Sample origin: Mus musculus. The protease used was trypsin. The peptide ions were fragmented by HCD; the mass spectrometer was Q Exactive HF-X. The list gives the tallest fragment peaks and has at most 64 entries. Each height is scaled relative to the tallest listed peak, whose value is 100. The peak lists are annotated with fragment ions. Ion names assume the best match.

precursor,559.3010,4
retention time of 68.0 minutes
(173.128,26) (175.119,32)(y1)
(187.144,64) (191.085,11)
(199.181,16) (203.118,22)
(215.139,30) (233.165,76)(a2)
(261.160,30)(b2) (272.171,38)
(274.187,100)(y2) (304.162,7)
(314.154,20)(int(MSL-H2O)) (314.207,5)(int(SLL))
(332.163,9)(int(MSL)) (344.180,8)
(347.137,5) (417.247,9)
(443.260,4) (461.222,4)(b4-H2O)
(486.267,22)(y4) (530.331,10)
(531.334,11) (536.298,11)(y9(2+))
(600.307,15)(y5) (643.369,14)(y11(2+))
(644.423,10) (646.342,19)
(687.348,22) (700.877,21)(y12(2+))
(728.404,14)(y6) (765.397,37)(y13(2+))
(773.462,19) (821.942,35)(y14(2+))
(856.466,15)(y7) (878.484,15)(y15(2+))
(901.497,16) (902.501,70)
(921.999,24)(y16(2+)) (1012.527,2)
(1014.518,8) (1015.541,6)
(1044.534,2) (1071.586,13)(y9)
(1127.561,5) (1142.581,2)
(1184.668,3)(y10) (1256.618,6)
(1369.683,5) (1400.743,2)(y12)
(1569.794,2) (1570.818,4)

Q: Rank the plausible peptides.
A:
* LFMSLLEDTLSKQKNPDVR | 0.99
Probable second peptide in the scan: TLEEILLER [z=2] - b2 215.14, y2 304.16, b3 344.18, y3 417.25, y4 530.33, y7 901.50